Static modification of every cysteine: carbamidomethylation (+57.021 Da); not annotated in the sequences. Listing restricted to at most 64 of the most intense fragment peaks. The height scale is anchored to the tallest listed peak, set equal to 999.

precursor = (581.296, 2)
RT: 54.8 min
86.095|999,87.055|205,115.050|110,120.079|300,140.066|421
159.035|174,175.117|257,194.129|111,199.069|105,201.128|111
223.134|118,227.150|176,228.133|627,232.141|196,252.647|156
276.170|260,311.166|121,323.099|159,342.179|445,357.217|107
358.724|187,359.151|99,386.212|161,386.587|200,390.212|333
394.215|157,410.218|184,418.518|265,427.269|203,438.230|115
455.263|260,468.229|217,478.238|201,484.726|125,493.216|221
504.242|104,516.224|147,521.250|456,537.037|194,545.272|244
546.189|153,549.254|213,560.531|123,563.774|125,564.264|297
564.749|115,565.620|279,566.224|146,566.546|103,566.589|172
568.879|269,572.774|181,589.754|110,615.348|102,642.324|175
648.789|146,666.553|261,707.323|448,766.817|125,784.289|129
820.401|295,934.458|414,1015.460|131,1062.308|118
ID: LNNLWMNTR, probability 99%
Monoisotopic mass: 1160.5761 Da
Source protein: Arylsulfatase (aslA, I3R4Y1)
Protein positions: 10-18
Organism: Haloferax mediterranei
Observed mass: 1160.577 Da
Stretches of unproven order: L1-N2
Assignments:
86.095|999 = imm L/I,87.055|205 = imm N,115.050|110 = unassigned,120.079|300 = unassigned,140.066|421 = unassigned
159.035|174 = unassigned,175.117|257 = y1,194.129|111 = unassigned,199.069|105 = unassigned,201.128|111 = unassigned
223.134|118 = unassigned,227.150|176 = unassigned,228.133|627 = b2,232.141|196 = unassigned,252.647|156 = unassigned
276.170|260 = y2,311.166|121 = unassigned,323.099|159 = unassigned,342.179|445 = b3,357.217|107 = unassigned
358.724|187 = unassigned,359.151|99 = unassigned,386.212|161 = unassigned,386.587|200 = unassigned,390.212|333 = y3
394.215|157 = unassigned,410.218|184 = unassigned,418.518|265 = unassigned,427.269|203 = a4,438.230|115 = b4-NH3
455.263|260 = b4,468.229|217 = unassigned,478.238|201 = unassigned,484.726|125 = unassigned,493.216|221 = unassigned
504.242|104 = unassigned,516.224|147 = unassigned,521.250|456 = y4,537.037|194 = unassigned,545.272|244 = unassigned
546.189|153 = unassigned,549.254|213 = unassigned,560.531|123 = unassigned,563.774|125 = unassigned,564.264|297 = unassigned
564.749|115 = unassigned,565.620|279 = unassigned,566.224|146 = unassigned,566.546|103 = unassigned,566.589|172 = unassigned
568.879|269 = unassigned,572.774|181 = prec-NH3++,589.754|110 = unassigned,615.348|102 = unassigned,642.324|175 = unassigned
648.789|146 = unassigned,666.553|261 = unassigned,707.323|448 = y5,766.817|125 = unassigned,784.289|129 = unassigned
820.401|295 = y6,934.458|414 = y7,1015.460|131 = unassigned,1062.308|118 = unassigned

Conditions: Source species: Haloferax mediterranei ATCC 33500. Sample details: strain: R-4 (ATCC 33500); material: membrane fraction (detergent micelles); genotype: wild type; treatment: anaerobic with 50 mM nitrate (denitrifying); time: 6 days anaerobic incubation; medium: 20% salt water with 0.5% yeast extract; extract: Triton X-100 solubilised membrane proteins; method: reversed-phase peptide LC, positive ESI QTOF, Auto MS/MS. Protein cleavage by trypsin. Dissociation method: CID.